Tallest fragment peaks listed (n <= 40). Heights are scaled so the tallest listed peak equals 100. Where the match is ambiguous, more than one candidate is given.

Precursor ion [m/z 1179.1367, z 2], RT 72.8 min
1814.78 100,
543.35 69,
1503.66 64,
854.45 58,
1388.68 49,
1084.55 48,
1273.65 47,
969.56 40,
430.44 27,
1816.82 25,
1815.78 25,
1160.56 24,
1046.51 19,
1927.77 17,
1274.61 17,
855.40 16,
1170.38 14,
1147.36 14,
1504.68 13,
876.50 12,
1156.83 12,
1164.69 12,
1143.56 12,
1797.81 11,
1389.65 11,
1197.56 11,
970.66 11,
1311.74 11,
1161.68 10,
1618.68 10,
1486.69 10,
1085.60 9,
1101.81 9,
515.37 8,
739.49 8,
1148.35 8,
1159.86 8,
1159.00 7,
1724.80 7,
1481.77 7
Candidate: [TMT6plex]-SILPVDDDINGLNEEQK[TMT6plex]
Estimated confidence: 99%
Modifications: a TMT 6/10/11-plex tag on the N-terminus and a TMT 6/10/11-plex tag on K17
Elemental formula: C96[13C]8H171N23[15N]2O36
Monoisotopic mass: 2356.2528 Da
Precursor mass error: +2.6 ppm
Share of listed intensity explained: 89%
Backbone bonds with an ion: 10 of 16
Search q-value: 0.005
Precursor neutral mass: 2356.259 Da
Cleavage: one end was not made by the enzyme
Order taken from the database: S1-I2, P4-V5, G11-L12, N13-E14, E15-K17
What each peak is: b2+ 430.44, a3+ 515.37, b3+ 543.35, b5+ 739.49, b6+ 854.45, b6+ isotope 855.40, y5+ 876.50, b7+ 969.56, b7+ isotope 970.66, y7+ 1046.51, b8+ 1084.55, b8+ isotope 1085.60, y8-NH3+ 1143.56, y8+ 1160.56, y8+ isotope 1161.68, prec-H2O++ 1170.38, b9+ 1197.56, y9+ 1273.65, y9+ isotope 1274.61, b10+ 1311.74, y10+ 1388.68, y10+ isotope 1389.65, b12+ 1481.77, y11-NH3+ 1486.69, y11+ 1503.66, y11+ isotope 1504.68, y12+ 1618.68, b14+ 1724.80, y14-NH3+ 1797.81, y14+ 1814.78, y14+ isotope 1815.78, y15+ 1927.77

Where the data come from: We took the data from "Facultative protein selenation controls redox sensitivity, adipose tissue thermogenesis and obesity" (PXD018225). The sample comes from Mus musculus. Digest: trypsin. MS instrument: LTQ Orbitrap Velos | fragmentation: CID. Fragment masses are of low resolution, good to about 0.5 m/z.